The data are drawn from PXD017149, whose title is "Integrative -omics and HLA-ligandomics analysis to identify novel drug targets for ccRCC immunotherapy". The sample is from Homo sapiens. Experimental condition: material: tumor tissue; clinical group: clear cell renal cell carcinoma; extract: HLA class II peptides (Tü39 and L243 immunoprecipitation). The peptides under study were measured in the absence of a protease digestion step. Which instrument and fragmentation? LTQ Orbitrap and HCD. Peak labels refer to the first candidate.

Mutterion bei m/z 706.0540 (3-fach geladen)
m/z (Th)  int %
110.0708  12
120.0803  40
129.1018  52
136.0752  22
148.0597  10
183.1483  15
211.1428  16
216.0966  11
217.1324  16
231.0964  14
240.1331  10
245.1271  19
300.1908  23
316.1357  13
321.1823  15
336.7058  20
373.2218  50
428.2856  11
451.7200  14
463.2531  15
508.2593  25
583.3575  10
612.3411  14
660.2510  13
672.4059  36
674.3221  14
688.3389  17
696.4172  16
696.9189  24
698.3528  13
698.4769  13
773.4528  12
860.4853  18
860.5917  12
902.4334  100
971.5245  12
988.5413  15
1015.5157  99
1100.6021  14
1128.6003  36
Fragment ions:
b8 902.4334
b9 1015.5157
int PFK 373.2218
immonium F 120.0803
y6 672.4059
b10 1128.6003
b9²⁺ 508.2593
y3 300.1908
y6²⁺ 336.7058
int PF 245.1271
y8 860.4853
int PL 211.1428
int PF-CO 217.1324
y9 988.5413
int PL-CO 183.1483
b8²⁺ 451.7200
b6 674.3221
a10 1100.6021
y9-NH3 971.5245
y7 773.4528
int QS 216.0966
y4 428.2856
int PFKPL 583.3575
Candidate sequences:
1. FSRPADLDLIQSTPFKPLA (prob. 99%)
Molecular formula: C98H154N24O28 | Matched intensity: 69% | Bond coverage: 9 of 18 | Organism: Homo sapiens | Stretches of unproven order: F1-D6, L7-D8, P14-F15, P17-A19